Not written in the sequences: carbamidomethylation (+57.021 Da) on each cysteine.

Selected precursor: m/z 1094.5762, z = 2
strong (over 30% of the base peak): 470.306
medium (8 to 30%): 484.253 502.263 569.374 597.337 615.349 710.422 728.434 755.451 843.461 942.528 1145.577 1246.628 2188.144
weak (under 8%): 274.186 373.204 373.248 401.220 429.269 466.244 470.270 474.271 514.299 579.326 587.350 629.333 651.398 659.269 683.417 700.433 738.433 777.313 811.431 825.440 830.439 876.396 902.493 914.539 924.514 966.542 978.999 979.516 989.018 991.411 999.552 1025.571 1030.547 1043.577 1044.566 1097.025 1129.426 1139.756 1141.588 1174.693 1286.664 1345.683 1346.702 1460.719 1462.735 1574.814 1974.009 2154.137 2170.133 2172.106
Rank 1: TLWTILDVTDQM[+15.9949]WVPVVR - confident
Molecular formula: C101H158N24O28S
Monoisotopic mass: 2187.1398 Da
Matched intensity: 82%
Species: Mus musculus
Measured neutral mass: 2187.138 Da
Residues whose order the peaks leave open: T1-L2, P15-V16, V17-R18
Explained peaks: 274.186 = y2, 401.220 = b3, 470.306 = y4, 474.271 = a4, 484.253 = b4-H2O, 502.263 = b4, 514.299 = internal-LWTI, 569.374 = y5, 587.350 = a5, 597.337 = b5-H2O, 615.349 = b5, 700.433 = a6, 710.422 = b6-H2O, 728.434 = b6, 738.433 = y6-NH3, 755.451 = y6, 825.440 = b7-H2O, 843.461 = b7, 902.493 = y7, 914.539 = a8, 924.514 = b8-H2O, 942.528 = b8, 978.999 = y16-NH3++, 1025.571 = b9-H2O, 1030.547 = y8, 1043.577 = b9, 1145.577 = y9, 1246.628 = y10, 1286.664 = b11, 1345.683 = y11, 1460.719 = y12, 1974.009 = y16, 2188.144 = precursor

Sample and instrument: Sample from Mus musculus. Digested with trypsin. Instrument used: timsTOF Pro. Processing: isotope clusters collapsed and converted to charge 1; other peaks left as measured.